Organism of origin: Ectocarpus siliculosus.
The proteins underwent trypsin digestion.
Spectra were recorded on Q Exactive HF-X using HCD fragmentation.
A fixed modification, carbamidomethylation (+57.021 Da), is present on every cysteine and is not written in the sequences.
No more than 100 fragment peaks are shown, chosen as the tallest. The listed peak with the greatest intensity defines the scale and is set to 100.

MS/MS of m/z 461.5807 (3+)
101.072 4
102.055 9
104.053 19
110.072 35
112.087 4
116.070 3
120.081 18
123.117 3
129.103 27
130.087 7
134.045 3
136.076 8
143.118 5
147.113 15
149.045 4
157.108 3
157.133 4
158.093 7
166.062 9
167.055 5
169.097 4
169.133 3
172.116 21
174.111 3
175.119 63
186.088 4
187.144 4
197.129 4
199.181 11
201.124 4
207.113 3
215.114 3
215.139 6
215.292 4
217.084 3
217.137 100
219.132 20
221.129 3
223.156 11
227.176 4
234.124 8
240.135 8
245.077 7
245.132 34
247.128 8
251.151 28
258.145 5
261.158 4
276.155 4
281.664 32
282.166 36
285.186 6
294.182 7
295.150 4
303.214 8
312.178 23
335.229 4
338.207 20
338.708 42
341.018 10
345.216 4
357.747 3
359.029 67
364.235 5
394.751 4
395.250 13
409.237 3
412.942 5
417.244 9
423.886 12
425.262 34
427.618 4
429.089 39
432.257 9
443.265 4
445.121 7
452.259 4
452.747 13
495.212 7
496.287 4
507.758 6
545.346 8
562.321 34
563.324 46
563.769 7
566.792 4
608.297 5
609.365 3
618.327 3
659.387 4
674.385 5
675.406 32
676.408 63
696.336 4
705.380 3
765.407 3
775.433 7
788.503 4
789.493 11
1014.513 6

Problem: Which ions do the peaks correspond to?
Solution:
y(1) +R 175.119
y(2) +K 303.214
y(3) +E 432.257
y(4) +L 545.346
y(5) +E 674.385
y(6) +T 775.433
y(9)^2 +DEI 566.792
y(10)^3 +H 423.886
b(2) +LH 251.151
y(1)-18 157.108
y(1)-17 158.093
a(2) 223.156
E immonium 102.055
H immonium 110.072
R-17 immonium 112.087

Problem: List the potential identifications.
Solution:
  LHDEITELEKR | 0.99